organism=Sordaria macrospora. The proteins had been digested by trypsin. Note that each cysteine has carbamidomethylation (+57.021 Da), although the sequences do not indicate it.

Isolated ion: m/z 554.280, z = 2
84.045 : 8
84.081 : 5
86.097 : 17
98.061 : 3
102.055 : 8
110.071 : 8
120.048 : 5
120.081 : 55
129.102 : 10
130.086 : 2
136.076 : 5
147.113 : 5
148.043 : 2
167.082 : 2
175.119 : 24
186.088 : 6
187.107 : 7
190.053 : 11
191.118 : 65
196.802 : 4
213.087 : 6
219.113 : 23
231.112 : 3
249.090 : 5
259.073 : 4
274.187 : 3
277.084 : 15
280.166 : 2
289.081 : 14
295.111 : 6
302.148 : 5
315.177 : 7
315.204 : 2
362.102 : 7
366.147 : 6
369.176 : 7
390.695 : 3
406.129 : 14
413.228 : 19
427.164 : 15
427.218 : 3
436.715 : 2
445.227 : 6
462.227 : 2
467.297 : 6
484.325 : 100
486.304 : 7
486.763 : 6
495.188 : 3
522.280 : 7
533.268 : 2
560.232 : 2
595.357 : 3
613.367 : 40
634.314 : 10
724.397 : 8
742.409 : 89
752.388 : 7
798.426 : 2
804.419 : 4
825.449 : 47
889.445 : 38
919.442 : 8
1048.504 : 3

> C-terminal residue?
Arginine [R].

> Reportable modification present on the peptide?
Yes - oxidation on M3.

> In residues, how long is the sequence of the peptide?
Residue count: 9.

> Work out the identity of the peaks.
imm(E-H2O) (84.045), imm(L/I) (86.097), imm(E) (102.055), imm(F) (120.081), y1 (175.119), a2 (191.118), b2 (219.113), internal M[+15.9949]E-CO (249.090), internal M[+15.9949]E-H2O (259.073), y2 (274.187), internal M[+15.9949]E (277.084), internal FM[+15.9949] (295.111), b3-CH4SO (302.148), b3 (366.147), internal M[+15.9949]EE (406.129), y7-CH4SO(2+) (413.228), y7-NH3(2+) (436.715), y7(2+) (445.227), y4-NH3 (467.297), y4 (484.325), b4 (495.188), parent-CH4SO(2+) (522.280), b5-CH4SO (560.232), y5-H2O (595.357), y5 (613.367), y6-H2O (724.397), y6 (742.409), y7-CH4SO (825.449), y7 (889.445)

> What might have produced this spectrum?
AFM[+15.9949]EEPLVR (0.99)